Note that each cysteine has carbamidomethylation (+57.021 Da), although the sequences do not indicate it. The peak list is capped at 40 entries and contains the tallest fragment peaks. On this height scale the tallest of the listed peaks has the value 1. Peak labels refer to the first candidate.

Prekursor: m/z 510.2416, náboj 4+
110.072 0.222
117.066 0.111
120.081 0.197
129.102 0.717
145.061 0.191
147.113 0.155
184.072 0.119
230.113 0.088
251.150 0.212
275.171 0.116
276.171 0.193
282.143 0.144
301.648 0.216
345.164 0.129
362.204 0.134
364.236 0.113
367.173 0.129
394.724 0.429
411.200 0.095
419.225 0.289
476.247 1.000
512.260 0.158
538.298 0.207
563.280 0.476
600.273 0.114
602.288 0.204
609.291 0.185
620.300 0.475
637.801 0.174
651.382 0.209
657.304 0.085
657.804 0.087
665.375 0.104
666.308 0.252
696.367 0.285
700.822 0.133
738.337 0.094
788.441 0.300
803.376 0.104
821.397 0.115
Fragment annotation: {"147.113": "y1", "275.171": "y3", "362.204": "y4", "419.225": "y5", "476.247": "y6", "563.280": "y7", "282.143": "y7^2", "620.300": "y8", "276.171": "b2", "821.397": "b6", "411.200": "b6^2", "609.291": "b12^2", "637.801": "b13^2", "666.308": "b14^2", "738.337": "b16^2", "129.102": "y1-H2O", "230.113": "y6-NH3^2", "602.288": "y8-H2O", "301.648": "y8-H2O^2", "345.164": "y9-H2O^2", "657.304": "b14-H2O^2", "657.804": "b14-NH3^2", "700.822": "b15-H2O^2", "117.066": "internal GS-CO", "145.061": "internal GS", "120.081": "imm. F"}
Shortlist:
* FKCEKQPGAGGGGGSGSGGSGAK	high
Mods: only the fixed ones; Monoisotopic mass: 2036.9334 Da; Matched intensity: 69%; Cleavages seen: 12 of 22; Source protein: Hepatocyte nuclear factor 3-alpha (FOXA1, P55317); Taxon: Homo sapiens; Stretches of unproven order: F1-K2, C3-Q6, P7-G12, G21-A22

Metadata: Species sampled: Homo sapiens. Recorded for this sample: material: FFPE prostate tissue; extract: whole cell protein extract; method: super-SILAC spike-in, SAX fractionation, Q Exactive. Proteolytic enzyme: trypsin. The spectra were recorded with HCD fragmentation.